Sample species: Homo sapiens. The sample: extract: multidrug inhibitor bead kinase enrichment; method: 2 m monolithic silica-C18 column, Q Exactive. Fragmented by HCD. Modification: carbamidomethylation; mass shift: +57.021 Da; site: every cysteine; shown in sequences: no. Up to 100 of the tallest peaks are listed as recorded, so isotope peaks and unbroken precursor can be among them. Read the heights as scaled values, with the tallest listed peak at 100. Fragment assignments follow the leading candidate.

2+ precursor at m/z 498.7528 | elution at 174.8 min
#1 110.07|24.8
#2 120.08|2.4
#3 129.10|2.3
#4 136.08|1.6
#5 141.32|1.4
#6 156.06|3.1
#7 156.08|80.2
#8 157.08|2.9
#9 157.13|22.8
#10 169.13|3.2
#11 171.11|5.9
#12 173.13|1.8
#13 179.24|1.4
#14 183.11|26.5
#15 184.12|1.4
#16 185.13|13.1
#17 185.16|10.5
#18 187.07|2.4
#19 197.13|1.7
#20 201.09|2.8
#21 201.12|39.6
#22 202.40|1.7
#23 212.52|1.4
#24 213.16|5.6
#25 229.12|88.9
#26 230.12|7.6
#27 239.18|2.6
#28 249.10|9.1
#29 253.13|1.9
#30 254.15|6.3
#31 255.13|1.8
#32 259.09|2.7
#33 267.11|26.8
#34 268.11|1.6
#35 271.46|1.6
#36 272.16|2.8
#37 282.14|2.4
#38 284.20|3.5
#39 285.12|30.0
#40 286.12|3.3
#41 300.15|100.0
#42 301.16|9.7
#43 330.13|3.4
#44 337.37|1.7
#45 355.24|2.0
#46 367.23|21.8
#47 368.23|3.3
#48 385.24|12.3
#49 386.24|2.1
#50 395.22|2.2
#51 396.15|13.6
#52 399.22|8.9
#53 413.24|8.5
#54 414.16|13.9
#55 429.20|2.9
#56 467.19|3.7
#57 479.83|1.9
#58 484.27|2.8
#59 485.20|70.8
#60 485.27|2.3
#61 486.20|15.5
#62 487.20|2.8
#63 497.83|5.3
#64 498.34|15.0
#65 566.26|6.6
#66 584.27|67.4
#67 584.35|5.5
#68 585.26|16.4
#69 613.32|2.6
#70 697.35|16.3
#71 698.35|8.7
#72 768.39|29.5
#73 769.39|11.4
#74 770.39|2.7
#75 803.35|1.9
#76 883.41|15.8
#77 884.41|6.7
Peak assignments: 156.08 is y1 +H, 285.12 is y2 +E, 414.16 is y3 +E, 485.20 is y4 +A, 584.27 is y5 +V, 697.35 is y6 +L, 768.39 is y7 +A, 883.41 is y8 +D, 229.12 is b2 +LD, 300.15 is b3 +A, 413.24 is b4 +L, 267.11 is y2-H2O, 396.15 is y3-H2O, 467.19 is y4-H2O, 566.26 is y5-H2O, 282.14 is b3-H2O, 395.22 is b4-H2O, 201.12 is a2, 272.16 is a3, 385.24 is a4, 157.13 is int AL-CO, 171.11 is int VA, 185.13 is int AL, 185.16 is int LV-CO, 187.07 is int DA, 201.09 is int AE, 213.16 is int LV, 259.09 is int EE, 284.20 is int ALV, 330.13 is int AEE, 355.24 is int ALVA, 399.22 is int DALV, 429.20 is int VAEE, 110.07 is Imm-H, 157.08 is y1 isotope, 230.12 is b2 isotope, 268.11 is y2-H2O isotope, 286.12 is y2 isotope, 301.16 is b3 isotope, 486.20 is y4 isotope, 698.35 is y6 isotope, 769.39 is y7 isotope, 770.39 is y7 2nd isotope, 884.41 is y8 isotope
Proposed sequence: LDALVAEEH
Match confidence: 99%
PTMs: none | Elemental formula: C43H69N11O16 | Error: -1.3 ppm | Explained intensity: 84% | Bond coverage: 8 of 8 | Protein: ADP-sugar pyrophosphatase (NUDT5, Q9UKK9) | Residues: 182-190 | Taxon: Homo sapiens | Measured neutral mass: 995.491 Da | Order not shown by the fragments: none